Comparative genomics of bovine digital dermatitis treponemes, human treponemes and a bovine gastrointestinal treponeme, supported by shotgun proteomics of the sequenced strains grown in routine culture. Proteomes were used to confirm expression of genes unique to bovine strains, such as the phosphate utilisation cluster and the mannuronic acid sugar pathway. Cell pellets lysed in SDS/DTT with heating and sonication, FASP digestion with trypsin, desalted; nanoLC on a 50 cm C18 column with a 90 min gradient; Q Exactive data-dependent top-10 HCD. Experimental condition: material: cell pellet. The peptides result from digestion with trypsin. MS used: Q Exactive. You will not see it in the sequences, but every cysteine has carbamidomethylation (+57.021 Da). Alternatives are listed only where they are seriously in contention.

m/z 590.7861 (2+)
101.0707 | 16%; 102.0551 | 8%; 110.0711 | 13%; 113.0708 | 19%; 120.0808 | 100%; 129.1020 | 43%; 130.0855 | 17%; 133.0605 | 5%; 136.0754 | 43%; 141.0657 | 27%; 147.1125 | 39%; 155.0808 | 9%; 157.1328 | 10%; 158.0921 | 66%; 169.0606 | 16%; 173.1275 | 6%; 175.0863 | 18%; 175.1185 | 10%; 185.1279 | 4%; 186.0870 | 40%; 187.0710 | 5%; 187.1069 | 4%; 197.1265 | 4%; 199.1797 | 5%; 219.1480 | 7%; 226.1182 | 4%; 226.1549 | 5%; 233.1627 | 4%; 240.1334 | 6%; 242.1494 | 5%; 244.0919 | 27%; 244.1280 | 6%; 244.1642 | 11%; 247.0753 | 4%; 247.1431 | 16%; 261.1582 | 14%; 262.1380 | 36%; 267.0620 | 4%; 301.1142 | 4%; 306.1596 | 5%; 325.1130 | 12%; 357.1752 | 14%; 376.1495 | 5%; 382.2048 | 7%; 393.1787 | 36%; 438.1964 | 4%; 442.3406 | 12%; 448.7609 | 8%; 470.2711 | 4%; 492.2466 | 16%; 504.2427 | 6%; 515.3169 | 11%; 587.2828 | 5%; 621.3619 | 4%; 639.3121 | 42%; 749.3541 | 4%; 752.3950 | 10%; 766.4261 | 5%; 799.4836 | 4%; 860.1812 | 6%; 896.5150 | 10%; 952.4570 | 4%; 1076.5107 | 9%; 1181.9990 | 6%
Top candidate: NADQIFVMDK - very high, 99%
PTMs: none; Formula: C51H81N13O17S; Theoretical neutral mass: 1179.5594 Da; Matched intensity: 64%
Assigned peaks:
* 101.0707 = imm(Q)
* 120.0808 = imm(F)
* 129.1020 = y1-18
* 130.0855 = y1-17
* 147.1125 = y1
* 158.0921 = a2
* 169.0606 = b2-17
* 186.0870 = b2
* 187.0710 = internal AD
* 219.1480 = internal FV-28
* 233.1627 = internal IF-28
* 242.1494 = internal QI
* 244.0919 = internal DQ
* 244.1280 = y2-18
* 247.0753 = internal MD
* 247.1431 = internal FV
* 261.1582 = internal IF
* 262.1380 = y2
* 301.1142 = b3
* 357.1752 = internal DQI
* 376.1495 = y3-17
* 393.1787 = y3
* 492.2466 = y4
* 504.2427 = internal DQIF
* 639.3121 = y5
* 752.3950 = y6